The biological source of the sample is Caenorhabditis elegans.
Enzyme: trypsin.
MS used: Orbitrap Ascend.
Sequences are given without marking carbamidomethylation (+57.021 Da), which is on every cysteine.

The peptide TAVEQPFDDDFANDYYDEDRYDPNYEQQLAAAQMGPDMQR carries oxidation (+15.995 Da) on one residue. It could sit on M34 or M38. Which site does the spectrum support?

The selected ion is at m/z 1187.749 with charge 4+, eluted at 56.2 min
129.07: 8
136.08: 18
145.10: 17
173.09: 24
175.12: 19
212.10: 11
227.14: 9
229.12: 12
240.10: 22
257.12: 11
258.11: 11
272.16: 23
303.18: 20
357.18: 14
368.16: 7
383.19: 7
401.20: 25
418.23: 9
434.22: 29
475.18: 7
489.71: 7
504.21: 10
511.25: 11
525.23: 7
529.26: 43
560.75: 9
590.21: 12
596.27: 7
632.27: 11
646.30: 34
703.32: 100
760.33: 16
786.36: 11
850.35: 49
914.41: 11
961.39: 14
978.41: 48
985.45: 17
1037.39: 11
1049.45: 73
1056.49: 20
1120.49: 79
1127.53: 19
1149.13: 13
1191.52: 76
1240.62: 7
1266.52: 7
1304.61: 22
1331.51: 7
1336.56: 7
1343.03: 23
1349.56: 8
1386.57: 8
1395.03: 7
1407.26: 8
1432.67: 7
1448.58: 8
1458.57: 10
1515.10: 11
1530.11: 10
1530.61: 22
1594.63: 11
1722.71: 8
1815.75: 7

With the modification on M34 there is a fit to y3 at 434.22, y5 at 646.30 and y6 at 703.32; with it on M38 there is not. It sits on M34: TAVEQPFDDDFANDYYDEDRYDPNYEQQLAAAQM[Oxidation]GPDMQR.

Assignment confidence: 99%
Peak assignments:
* 703.32 = y6
* 1120.49 = y10
* 1191.52 = y11
* 1049.45 = y9
* 850.35 = y7
* 978.41 = y8
* 529.26 = b5
* 646.30 = y5
* 434.22 = y3
* 401.20 = b4
* 173.09 = b2
* 272.16 = b3
* 1343.03 = b22(2+)
* 240.10 = internal-EQ-H2O
* 1530.61 = b25(2+) iso1
* 1304.61 = y12
* 1056.49 = y10-CH4SO
* 303.18 = y2
* 175.12 = y1
* 1127.53 = y11-CH4SO
* 136.08 = Imm-Y
* 985.45 = y9-CH4SO
* 145.10 = a2
* 760.33 = internal-PNYEQQ
* 961.39 = y8-NH3
* 357.18 = internal-VEQ
* 590.21 = internal-PFDDD
* 229.12 = internal-VE
* 258.11 = internal-EQ
* 914.41 = y8-CH4SO
* 257.12 = internal-QQ
* 511.25 = b5-H2O
* 786.36 = y7-CH4SO
* 212.10 = internal-PN
* 632.27 = internal-PNYEQ
* 1594.63 = b26(2+)
* 504.21 = internal-PNYE
* 1530.11 = b25(2+)
* 560.75 = y10(2+)
* 1448.58 = b24(2+)
* 1407.26 = y35(3+)
* 489.71 = y8(2+)
* 525.23 = y9(2+)
* 1815.75 = y30(2+)
* 1432.67 = y13
* 1336.56 = b12
* 383.19 = b4-H2O
* 596.27 = y11(2+)
* 1240.62 = y12-CH4SO
* 475.18 = internal-PFDD